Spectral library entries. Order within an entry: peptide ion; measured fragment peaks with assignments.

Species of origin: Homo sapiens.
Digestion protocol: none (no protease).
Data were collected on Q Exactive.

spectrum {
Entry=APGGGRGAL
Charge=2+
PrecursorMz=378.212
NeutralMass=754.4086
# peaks
132.102 = 11 (y(1))
141.102 = 85 (a(2))
155.081 = 16 (PG internal)
169.097 = 38 (b(2))
474.239 = 14
530.304 = 88 (y(6))
553.284 = 32 (b(7))
571.297 = 41
587.326 = 714 (y(7))
673.416 = 13
684.379 = 999 (y(8))
755.416 = 33 (p)
871.515 = 19
}
Posterior probability: 0.98

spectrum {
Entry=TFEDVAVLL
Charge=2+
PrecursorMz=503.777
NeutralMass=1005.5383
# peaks
120.079 = 59 (immonium F)
123.080 = 49
127.075 = 44
129.102 = 43
131.070 = 58
132.102 = 524 (y(1))
133.086 = 999
139.075 = 42
143.107 = 46
145.086 = 57
157.086 = 46
167.056 = 140
169.086 = 96
175.097 = 47
177.112 = 422
187.133 = 69
195.123 = 42
213.160 = 64 (VL internal)
221.127 = 165 (a(2))
231.159 = 41
239.095 = 76
239.149 = 71
245.186 = 501 (y(2))
249.124 = 141 (b(2))
253.143 = 70
283.176 = 76
286.140 = 114 (DVA internal)
299.062 = 451
327.201 = 47
341.219 = 54
344.146 = 39 (EDV internal)
344.975 = 52
359.029 = 77
371.229 = 59
385.209 = 53 (DVAV internal)
387.186 = 45
392.145 = 123 (FED internal)
410.210 = 59
415.037 = 153
415.181 = 70 (EDVA internal)
459.747 = 40
463.216 = 40
475.182 = 67 (b(4)-H2O)
487.310 = 269
491.145 = 45
493.194 = 293 (b(4))
495.785 = 45
514.254 = 57
516.236 = 70
543.318 = 42
546.238 = 87
564.259 = 40
574.251 = 165 (b(5)-H2O)
592.263 = 156 (b(5))
597.289 = 55
600.270 = 53
615.314 = 44
617.292 = 47
618.283 = 69
635.301 = 57 (a(6))
645.286 = 429 (b(6)-H2O)
663.299 = 706 (b(6))
744.356 = 113 (b(7)-H2O)
762.364 = 185 (b(7))
}
Posterior probability: 0.99

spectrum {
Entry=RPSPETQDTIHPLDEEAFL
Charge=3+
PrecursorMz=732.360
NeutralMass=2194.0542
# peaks
120.075 = 203
122.492 = 15
129.102 = 76
132.102 = 52 (y(1))
136.075 = 80
146.061 = 25
150.982 = 16
155.289 = 14
174.054 = 51
193.052 = 16
201.124 = 17
219.133 = 21
229.155 = 34
279.172 = 110 (y(2))
331.175 = 19
357.244 = 26
406.779 = 37
584.255 = 34 (PLDEE internal)
631.809 = 51 (b(11)^2+)
655.294 = 48 (PLDEEA internal)
664.384 = 31
723.389 = 32
726.748 = 34
736.880 = 42 (b(13)^2+)
754.915 = 28
787.054 = 40
842.480 = 33
896.030 = 44
909.445 = 35
911.421 = 40 (b(8))
923.429 = 12 (b(16)^2+)
944.950 = 56
958.954 = 64 (b(17)^2+)
959.781 = 30
978.611 = 31
989.568 = 68
1115.166 = 35
1125.541 = 60 (b(10))
1262.605 = 146 (b(11))
1263.624 = 95
1587.773 = 224 (b(14))
1716.814 = 256 (b(15))
1845.850 = 825 (b(16))
1916.901 = 999 (b(17))
2042.220 = 89
}
Posterior probability: 0.99

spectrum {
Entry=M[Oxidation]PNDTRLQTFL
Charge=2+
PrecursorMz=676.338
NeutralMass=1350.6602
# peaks
120.078 = 269 (immonium F)
132.102 = 77 (y(1))
136.076 = 60
180.114 = 24
181.097 = 87 (b(2)-CH4SO)
185.092 = 30
185.165 = 22
217.100 = 41 (a(2))
221.129 = 105 (TF-CO internal)
229.156 = 25
237.162 = 21
244.112 = 29
245.095 = 78 (b(2))
245.186 = 24
249.124 = 101 (TF internal)
254.161 = 28
271.448 = 24
279.170 = 131 (y(2))
459.726 = 31
473.726 = 27
482.729 = 50
489.821 = 44
519.738 = 43
523.277 = 34
528.751 = 34 (b(9)-NH3^2+)
556.275 = 49
564.799 = 31
573.078 = 34
578.239 = 35
579.289 = 45
587.789 = 50
603.325 = 43
605.303 = 179
621.323 = 42
622.254 = 54
626.821 = 45
648.345 = 174
658.819 = 38
735.345 = 45
777.474 = 35 (y(6))
825.436 = 44
863.405 = 78
878.513 = 218 (y(7))
909.470 = 44
943.575 = 45
946.454 = 51
964.454 = 93
972.457 = 368 (b(8))
986.526 = 47
993.532 = 216 (y(8))
1009.491 = 61
1055.483 = 239 (b(9)-H2O)
1073.500 = 390 (b(9))
1090.561 = 71 (y(9)-NH3)
1107.585 = 364 (y(9))
1111.530 = 51
1203.598 = 166
1204.622 = 231 (y(10))
1269.644 = 210
1287.665 = 999
1308.090 = 40
1333.652 = 531
}
Posterior probability: 0.99

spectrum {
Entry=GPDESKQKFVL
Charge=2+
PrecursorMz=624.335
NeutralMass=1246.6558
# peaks
120.080 = 45 (immonium F)
127.086 = 106 (a(2))
129.102 = 92
136.076 = 175
150.058 = 55
155.081 = 80 (b(2))
219.150 = 60
223.108 = 45
226.155 = 54
231.170 = 80 (y(2))
247.144 = 50
251.103 = 47
254.162 = 34
270.109 = 143 (b(3))
313.121 = 101
399.150 = 77 (b(4))
453.232 = 38
459.774 = 50
485.258 = 37
491.277 = 71
536.310 = 58
545.290 = 60
547.807 = 34
549.783 = 47 (b(10)-H2O^2+)
550.299 = 97
559.289 = 52
567.312 = 32
567.803 = 44
568.295 = 36
598.252 = 58
651.426 = 52
718.430 = 108
730.078 = 39
742.339 = 80 (b(7))
759.368 = 43
762.498 = 36
770.388 = 43
831.515 = 55 (y(7)-H2O)
847.473 = 60
849.518 = 130 (y(7))
870.433 = 189 (b(8))
900.537 = 40
918.545 = 107
933.448 = 118
936.556 = 285
962.493 = 120
976.482 = 43
978.573 = 34 (y(8))
989.504 = 147 (a(9))
999.497 = 304 (b(9)-H2O)
1017.501 = 566 (b(9))
1046.530 = 107
1059.557 = 75
1081.610 = 82
1088.573 = 391 (a(10))
1093.612 = 52
1099.606 = 55
1100.625 = 33
1116.570 = 575 (b(10))
1140.613 = 61
1201.671 = 71
1207.708 = 34
1229.650 = 103
1247.672 = 999 (p)
}
Posterior probability: 0.99